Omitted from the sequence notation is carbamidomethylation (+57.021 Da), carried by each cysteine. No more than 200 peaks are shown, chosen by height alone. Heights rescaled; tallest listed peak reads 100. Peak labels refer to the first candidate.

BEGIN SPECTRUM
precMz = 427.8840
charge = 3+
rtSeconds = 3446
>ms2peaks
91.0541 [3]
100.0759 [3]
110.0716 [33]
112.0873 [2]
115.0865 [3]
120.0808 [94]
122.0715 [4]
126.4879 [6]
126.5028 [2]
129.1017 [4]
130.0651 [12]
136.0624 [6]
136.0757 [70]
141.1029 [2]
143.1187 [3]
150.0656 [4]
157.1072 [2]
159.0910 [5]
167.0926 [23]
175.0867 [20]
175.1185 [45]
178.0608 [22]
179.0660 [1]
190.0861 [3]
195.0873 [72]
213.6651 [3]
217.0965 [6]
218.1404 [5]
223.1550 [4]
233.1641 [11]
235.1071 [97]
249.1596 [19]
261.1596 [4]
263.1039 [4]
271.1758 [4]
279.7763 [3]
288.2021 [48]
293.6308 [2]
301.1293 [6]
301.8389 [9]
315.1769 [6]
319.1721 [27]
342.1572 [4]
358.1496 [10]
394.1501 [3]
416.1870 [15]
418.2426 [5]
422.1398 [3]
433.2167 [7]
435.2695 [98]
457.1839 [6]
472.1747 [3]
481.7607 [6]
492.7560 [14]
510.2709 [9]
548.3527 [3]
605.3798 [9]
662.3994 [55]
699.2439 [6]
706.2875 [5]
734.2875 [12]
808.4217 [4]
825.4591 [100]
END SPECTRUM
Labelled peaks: 175.1185 is y1; 288.2021 is y2; 435.2695 is y3; 218.1404 is y3 2+; 548.3527 is y4; 605.3798 is y5; 662.3994 is y6; 825.4591 is y7; 481.7607 is y8 2+; 510.2709 is y9 2+; 263.1039 is b2; 457.1839 is b4; 734.2875 is b7; 157.1072 is y1-H2O; 271.1758 is y2-NH3; 418.2426 is y3-NH3; 808.4217 is y7-NH3; 235.1071 is a2; 706.2875 is a7; 167.0926 is int(GH-CO); 195.0873 is int(GH); 233.1641 is int(LF-CO); 261.1596 is int(LF); 301.1293 is int(HY); 342.1572 is int(FGH); 358.1496 is int(GHY); 110.0716 is immonium H; 112.0873 is immonium R-NH3; 120.0808 is immonium F; 136.0757 is immonium Y
Match: DFGHYGGLFIR [secure]
Precursor error: -0.0 ppm; Matched intensity: 79%; Backbone bonds with an ion: 9 of 10; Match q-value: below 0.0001; Protein match: Catalase-peroxidase (katG, A0A8S8ZXI8); Residues: 77-87

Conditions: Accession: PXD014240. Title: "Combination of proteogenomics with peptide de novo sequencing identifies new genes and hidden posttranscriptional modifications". Organism(s): Sordaria macrospora. Experimental condition: strain: R19027 (wild type); genotype: wild type; genome: PRJNA391581; material: mycelium; time: 7 days; medium: BMM liquid medium; method: trypsin digestion, pH 8. The digesting enzyme was trypsin.